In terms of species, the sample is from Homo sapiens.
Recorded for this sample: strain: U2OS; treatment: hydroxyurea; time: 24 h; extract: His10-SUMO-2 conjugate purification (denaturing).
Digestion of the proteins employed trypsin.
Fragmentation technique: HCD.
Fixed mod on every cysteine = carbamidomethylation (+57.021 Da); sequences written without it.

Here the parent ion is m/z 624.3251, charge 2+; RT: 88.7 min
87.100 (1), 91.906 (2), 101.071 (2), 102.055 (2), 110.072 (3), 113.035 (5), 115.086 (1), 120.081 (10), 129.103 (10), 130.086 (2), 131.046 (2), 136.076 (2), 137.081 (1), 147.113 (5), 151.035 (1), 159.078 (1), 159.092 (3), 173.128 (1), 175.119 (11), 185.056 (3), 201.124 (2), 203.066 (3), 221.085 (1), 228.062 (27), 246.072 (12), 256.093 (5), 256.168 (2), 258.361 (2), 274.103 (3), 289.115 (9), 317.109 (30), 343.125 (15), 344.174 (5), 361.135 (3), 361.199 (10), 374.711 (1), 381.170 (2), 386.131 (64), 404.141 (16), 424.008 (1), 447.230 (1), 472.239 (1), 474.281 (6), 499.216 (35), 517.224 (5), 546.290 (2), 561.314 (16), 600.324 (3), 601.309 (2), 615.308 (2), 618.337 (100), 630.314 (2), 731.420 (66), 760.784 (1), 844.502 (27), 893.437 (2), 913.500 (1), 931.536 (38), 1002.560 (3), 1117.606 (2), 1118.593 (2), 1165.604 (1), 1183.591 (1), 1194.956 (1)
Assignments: y5 at 618.337 | y6 at 731.420 | b4-18 at 386.131 | y8 at 931.536 | b5-18 at 499.216 | b3 at 317.109 | y7 at 844.502 | b2-18 at 228.062 | b4 at 404.141 | y4 at 561.314 | b2 at 246.072 | y1 at 175.119 | y2 at 361.199 | a3 at 289.115 | y3 at 474.281 | internal DAS-18 at 256.093 | b5 at 517.224 | y2-17 at 344.174 | internal DAS at 274.103 | y5-18 at 600.324 | W immonium at 159.092 | b1 at 131.046 | y10 at 1117.606 | b6 at 630.314 | y5-17 at 601.309 | internal SL at 201.124 | internal SL-28 at 173.128 | internal AS at 159.078
Possible identities:
1) (+43.01)-SDASLLGSLWR, probability 0.99
Modifications: carbamylation on the N-terminus
Calculated monoisotopic mass: 1246.6306 Da
Precursor error: +4.0 ppm
Bonds covered: 10 of 10
Taxon: Homo sapiens
Order not shown by the fragments: none